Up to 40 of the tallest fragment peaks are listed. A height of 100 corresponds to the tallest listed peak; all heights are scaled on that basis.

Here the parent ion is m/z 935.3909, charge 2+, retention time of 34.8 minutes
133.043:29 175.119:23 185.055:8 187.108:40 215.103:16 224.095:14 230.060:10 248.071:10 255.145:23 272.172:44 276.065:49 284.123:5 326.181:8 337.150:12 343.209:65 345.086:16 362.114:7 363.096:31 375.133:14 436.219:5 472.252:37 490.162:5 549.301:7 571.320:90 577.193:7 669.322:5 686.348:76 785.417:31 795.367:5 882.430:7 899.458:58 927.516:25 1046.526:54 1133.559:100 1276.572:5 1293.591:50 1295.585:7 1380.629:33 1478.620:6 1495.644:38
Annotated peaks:
133.043,immonium C(cam)
175.119,y1
187.108,a2
215.103,b2
230.060,internal SC[Carbamidomethyl]-H2O
248.071,internal SC[Carbamidomethyl]
255.145,y2-NH3
272.172,y2
276.065,internal C[Carbamidomethyl]D
326.181,y3-NH3
343.209,y3
345.086,internal C[Carbamidomethyl]DS-H2O
363.096,internal C[Carbamidomethyl]DS
375.133,b3
472.252,y4
490.162,b4
571.320,y5
577.193,b5
669.322,y6-NH3
686.348,y6
785.417,y7
882.430,y8-NH3
899.458,y8
1046.526,y9
1133.559,y10
1276.572,y11-NH3
1293.591,y11
1380.629,y12
1478.620,y13-NH3
1495.644,y13
Peptide: DVC[Carbamidomethyl]DSC[Carbamidomethyl]SFNVDVEAPR - 99%
PTMs: carbamidomethylation on C3 and carbamidomethylation on C6
Calculated mass: 1868.7669 Da
Precursor error: +0.2 ppm
Intensity explained: 91%
Bond coverage: 14 of 15
Protein: Myosin-binding protein C, fast-type (Mybpc2, Q5XKE0)
Species: Mus musculus
Observed mass: 1868.767 Da

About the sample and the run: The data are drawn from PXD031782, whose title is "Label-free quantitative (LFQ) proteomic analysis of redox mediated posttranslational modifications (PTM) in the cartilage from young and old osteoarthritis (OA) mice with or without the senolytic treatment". This one is from Mus musculus. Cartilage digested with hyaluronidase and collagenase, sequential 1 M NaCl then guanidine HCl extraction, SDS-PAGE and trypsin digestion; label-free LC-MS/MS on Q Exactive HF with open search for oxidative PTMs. Sample details: strain: C57BL/6; material: knee joint cartilage; health: osteoarthritis (anterior cruciate ligament transection). Protease used: trypsin. The measurements were made on Q Exactive HF.